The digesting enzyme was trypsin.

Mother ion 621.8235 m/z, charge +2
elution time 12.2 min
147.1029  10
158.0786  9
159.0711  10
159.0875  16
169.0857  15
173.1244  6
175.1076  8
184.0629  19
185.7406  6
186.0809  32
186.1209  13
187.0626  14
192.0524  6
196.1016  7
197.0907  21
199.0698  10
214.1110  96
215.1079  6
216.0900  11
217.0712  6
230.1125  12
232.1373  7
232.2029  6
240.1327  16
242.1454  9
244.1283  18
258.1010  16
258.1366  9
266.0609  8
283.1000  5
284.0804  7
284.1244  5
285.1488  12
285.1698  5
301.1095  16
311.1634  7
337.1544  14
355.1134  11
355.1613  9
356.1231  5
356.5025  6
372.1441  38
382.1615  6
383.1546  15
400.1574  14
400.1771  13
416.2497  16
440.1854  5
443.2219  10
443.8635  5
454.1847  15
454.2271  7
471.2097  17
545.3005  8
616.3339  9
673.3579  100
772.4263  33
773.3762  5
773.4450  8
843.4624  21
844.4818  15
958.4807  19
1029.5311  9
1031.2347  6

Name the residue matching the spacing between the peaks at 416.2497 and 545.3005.
Spacing 129.0508 -> glutamate (E), residue mass 129.0426.

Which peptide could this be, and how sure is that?
VNADAVGAEALGR (confidence 0.99)

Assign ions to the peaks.
int NA	186.0809
a2	186.1209
b2-H2O	196.1016
b2-NH3	197.0907
b2	214.1110
y2-NH3	215.1079
y2	232.1373
int ALG	242.1454
int ADA	258.1010
b3	285.1488
int NAD	301.1095
int NADA	372.1441
b4-H2O	382.1615
b4-NH3	383.1546
b4	400.1771
y4	416.2497
a5	443.2219
b5-NH3	454.1847
b5	471.2097
y5	545.3005
y6	616.3339
y7	673.3579
y8	772.4263
y9	843.4624
y10	958.4807
y11	1029.5311

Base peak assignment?
m/z 673.3579 is due to y7, that is, the last 7 residues (GAEALGR), charge 1+.

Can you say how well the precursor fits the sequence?
The m/z should be 621.8255 in theory, so the error is -3.2 ppm.

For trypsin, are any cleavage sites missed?
None were missed.

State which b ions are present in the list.
b2, b3, b4 and b5.